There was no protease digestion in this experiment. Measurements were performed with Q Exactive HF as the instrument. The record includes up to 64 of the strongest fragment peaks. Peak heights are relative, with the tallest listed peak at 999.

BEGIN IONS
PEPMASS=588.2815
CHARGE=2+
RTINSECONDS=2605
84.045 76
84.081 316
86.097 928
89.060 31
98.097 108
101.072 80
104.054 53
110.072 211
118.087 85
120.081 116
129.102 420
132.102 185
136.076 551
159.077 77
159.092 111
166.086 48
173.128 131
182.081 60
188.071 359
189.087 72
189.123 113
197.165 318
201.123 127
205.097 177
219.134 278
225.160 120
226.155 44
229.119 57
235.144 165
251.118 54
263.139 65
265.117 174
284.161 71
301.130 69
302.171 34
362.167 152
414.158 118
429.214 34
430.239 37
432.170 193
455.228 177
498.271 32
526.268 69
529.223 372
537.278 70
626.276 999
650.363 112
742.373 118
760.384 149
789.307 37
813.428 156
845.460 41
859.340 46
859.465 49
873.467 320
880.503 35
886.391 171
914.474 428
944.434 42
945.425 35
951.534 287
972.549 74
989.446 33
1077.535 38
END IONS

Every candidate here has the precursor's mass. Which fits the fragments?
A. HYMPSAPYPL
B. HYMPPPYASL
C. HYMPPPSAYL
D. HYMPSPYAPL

Result: B, HYMPPPYASL.

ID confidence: 0.99
Assigned peaks: 132.102 = y1, 219.134 = y2, 301.130 = b2, 432.170 = b3, 529.223 = b4, 626.276 = b5, 362.167 = b6++, 886.391 = b7, 201.123 = y2-H2O, 414.158 = b3-H2O, 159.077 = int AS, 429.214 = int PPYA, 455.228 = int PPPY, 526.268 = int PPPYA, 86.097 = Imm-L/I, 104.054 = Imm-M, 110.072 = Imm-H, 136.076 = Imm-Y